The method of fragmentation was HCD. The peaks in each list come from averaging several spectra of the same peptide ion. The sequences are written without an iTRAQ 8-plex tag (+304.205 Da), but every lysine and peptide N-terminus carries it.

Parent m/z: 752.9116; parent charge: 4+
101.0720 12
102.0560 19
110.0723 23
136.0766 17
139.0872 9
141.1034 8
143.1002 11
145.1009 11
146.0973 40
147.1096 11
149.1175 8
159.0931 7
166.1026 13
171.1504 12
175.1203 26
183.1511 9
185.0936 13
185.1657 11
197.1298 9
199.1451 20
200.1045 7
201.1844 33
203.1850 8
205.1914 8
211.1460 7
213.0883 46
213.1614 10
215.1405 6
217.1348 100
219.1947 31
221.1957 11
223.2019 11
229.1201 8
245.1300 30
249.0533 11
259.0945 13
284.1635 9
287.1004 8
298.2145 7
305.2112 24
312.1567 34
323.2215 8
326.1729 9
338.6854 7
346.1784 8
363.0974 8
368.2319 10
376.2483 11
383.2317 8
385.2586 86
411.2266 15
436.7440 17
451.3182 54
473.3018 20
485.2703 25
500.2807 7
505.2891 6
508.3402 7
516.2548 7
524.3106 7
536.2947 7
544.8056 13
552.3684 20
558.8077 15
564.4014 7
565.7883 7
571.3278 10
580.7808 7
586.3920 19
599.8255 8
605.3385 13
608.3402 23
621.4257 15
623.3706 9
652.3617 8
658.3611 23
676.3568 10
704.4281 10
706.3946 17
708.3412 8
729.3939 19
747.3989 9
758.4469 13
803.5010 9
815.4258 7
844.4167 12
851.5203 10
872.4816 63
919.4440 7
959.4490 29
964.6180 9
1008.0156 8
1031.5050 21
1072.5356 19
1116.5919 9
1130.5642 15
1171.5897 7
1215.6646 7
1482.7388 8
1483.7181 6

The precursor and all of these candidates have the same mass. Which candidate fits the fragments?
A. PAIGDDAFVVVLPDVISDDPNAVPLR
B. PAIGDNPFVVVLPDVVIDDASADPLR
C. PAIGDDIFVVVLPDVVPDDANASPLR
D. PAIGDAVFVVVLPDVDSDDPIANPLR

Best fit: B
b and y ions matched: 5 for A, 17 for B, 5 for C and 5 for D.

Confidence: high
Interpreted peaks: y1 (175.1203); internal GDN (287.1004); internal VVV (298.2145); whole tag (305.2112); internal PDV (312.1567); internal LPD (326.1729); y3-NH3 (368.2319); y3 (385.2586); internal PDVV (411.2266); b2 (473.3018); y4 (500.2807); internal PDVVI (524.3106); y5 (571.3278); b3 (586.3920); y6 (658.3611); y7 (729.3939); b5 (758.4469); y8 (844.4167); b6 (872.4816); y9 (959.4490); y10 (1072.5356); b8 (1116.5919); y11 (1171.5897); b9 (1215.6646); y14 (1482.7388); y14 M+1 (1483.7181)